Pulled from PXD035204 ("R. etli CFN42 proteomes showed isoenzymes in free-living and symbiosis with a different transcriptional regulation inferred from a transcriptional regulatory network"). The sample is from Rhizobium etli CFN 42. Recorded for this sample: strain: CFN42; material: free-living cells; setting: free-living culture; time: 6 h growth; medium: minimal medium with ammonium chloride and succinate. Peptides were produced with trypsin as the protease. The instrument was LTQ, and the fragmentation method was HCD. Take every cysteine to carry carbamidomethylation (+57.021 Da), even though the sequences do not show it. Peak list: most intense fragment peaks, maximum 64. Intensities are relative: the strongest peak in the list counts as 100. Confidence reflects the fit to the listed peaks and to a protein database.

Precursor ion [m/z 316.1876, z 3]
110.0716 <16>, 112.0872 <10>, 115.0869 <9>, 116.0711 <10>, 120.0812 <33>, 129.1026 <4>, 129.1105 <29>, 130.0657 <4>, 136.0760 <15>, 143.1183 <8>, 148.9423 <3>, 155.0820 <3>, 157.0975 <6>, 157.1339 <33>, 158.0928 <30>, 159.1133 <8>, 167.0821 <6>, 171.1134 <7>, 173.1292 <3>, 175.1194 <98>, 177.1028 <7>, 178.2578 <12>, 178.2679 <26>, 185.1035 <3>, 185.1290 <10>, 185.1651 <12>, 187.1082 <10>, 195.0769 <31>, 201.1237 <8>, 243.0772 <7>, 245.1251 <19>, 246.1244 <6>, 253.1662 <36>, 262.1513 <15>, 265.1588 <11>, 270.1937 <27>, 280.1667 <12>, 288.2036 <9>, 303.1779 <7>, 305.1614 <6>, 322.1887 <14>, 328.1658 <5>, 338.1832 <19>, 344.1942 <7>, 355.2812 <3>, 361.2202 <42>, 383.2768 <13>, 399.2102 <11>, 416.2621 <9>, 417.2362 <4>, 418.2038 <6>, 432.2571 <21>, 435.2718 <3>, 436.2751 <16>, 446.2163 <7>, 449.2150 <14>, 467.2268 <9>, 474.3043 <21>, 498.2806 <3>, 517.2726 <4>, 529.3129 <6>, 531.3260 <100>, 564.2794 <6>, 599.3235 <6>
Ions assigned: R-NH3 immonium = 112.0872, Y immonium = 136.0760, y1-NH3+ = 158.0928, y1+ = 175.1194, b2-NH3+ = 253.1662, b2+ = 270.1937, y2+ = 338.1832, a3+ = 355.2812, b3+ = 383.2768, y6++ = 417.2362, y3-H2O+ = 449.2150, y3+ = 467.2268, y4+ = 564.2794
Best match: IRIPEYR
Match confidence: 99%
Other possibilities: nothing close
PTMs: none
Precursor error: +1.4 ppm
Intensity explained: 30%
Bond coverage: 6 of 6
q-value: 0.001
Residues the ladder does not order: none